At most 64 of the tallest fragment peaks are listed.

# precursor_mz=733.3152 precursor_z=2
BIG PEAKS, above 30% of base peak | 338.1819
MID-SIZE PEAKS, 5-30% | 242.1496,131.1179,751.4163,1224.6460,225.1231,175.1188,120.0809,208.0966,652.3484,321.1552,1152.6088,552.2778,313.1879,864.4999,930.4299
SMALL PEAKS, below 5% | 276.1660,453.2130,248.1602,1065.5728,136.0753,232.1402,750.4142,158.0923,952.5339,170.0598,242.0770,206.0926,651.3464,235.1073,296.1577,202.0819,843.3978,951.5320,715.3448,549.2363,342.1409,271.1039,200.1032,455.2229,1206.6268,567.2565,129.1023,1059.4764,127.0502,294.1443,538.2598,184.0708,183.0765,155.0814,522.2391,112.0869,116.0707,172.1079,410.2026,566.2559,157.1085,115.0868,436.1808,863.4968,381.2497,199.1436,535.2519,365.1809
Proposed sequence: GSDFESGAYFETR, probability 0.99
Modified residues: none | Calculated mass: 1464.6157 Da | Intensity explained: 16% | Bond coverage: 7 of 12 | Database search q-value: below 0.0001 | Organism: Priestia megaterium | Neutral mass: 1464.616 Da
Peak annotations: imm. R-NH3 at 112.0869, imm. F at 120.0809, b2-H2O at 127.0502, imm. Y at 136.0753, y1-H2O at 157.1085, y1-NH3 at 158.0923, y1 at 175.1188, b3-H2O at 242.0770, y2 at 276.1660, y4-NH3 at 535.2519, y4 at 552.2778, y5 at 715.3448, y7 at 843.3978, y8 at 930.4299, y9 at 1059.4764
Further peaks fit a co-eluting peptide: LQASNSIVVVDYR (2+, m/z 732.40): b2 at 242.1496, b3 at 313.1879, y2 at 338.1819, y5 at 651.3464, y6 at 750.4142, y7 at 863.4968

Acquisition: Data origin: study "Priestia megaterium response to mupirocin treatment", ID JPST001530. The biological source of the sample is Priestia megaterium NBRC 15308 = ATCC 14581. Sample details: strain: NBRC 15308 (ATCC 14581). Digested with trypsin. Measured on Q Exactive.